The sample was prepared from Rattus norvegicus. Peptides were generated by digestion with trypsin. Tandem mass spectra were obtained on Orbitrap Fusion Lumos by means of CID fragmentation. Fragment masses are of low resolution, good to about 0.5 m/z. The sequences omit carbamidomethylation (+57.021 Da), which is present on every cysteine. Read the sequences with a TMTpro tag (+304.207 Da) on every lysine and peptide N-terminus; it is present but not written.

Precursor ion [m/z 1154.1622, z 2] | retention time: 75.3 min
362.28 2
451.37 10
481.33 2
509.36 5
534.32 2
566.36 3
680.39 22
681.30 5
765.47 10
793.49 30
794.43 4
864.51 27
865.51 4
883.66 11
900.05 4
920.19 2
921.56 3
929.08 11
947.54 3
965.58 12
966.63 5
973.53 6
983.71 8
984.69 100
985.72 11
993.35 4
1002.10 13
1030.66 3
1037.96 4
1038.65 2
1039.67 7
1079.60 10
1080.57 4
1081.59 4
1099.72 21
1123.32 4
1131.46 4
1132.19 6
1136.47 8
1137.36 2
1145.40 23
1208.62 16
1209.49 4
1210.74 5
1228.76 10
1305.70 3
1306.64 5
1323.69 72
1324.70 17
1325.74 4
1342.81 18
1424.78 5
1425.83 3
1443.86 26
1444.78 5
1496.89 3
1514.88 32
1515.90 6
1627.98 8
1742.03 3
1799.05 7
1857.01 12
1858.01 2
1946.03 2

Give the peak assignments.
362.28 = b_1 | 451.37 = y_1 | 481.33 = a_2 | 509.36 = b_2 | 566.36 = b_3 | 680.39 = b_4 | 681.30 = b_4 13C | 765.47 = a_5 | 793.49 = b_5 | 794.43 = b_5 13C | 864.51 = b_6 | 865.51 = b_6 13C | 883.66 = y_2 | 900.05 = y_11^2 | 929.08 = b_12^2 | 947.54 = b_7-18 | 965.58 = b_7 | 973.53 = y_12^2 | 984.69 = y_3 | 985.72 = y_3 13C | 1079.60 = b_8 | 1080.57 = b_8 13C | 1099.72 = y_4 | 1145.40 = p-18^2 | 1208.62 = b_9 | 1209.49 = b_9 13C | 1210.74 = y_5-18 | 1228.76 = y_5 | 1305.70 = b_10-18 | 1306.64 = b_10-17 | 1323.69 = b_10 | 1324.70 = b_10 13C | 1342.81 = y_6 | 1424.78 = b_11 | 1443.86 = y_7 | 1444.78 = y_7 13C | 1496.89 = y_8-18 | 1514.88 = y_8 | 1515.90 = y_8 13C | 1627.98 = y_9 | 1742.03 = y_10 | 1799.05 = y_11 | 1857.01 = b_12 | 1858.01 = b_12 13C | 1946.03 = y_12

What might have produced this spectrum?
1. GFGNIATNEDTKK - 0.99

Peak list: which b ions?
b1, b2, b3, b4, b5, b6, b7, b8, b9, b10, b11 and b12.

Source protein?
Fibrinogen beta chain (Fgb, P14480), residues 290 to 302.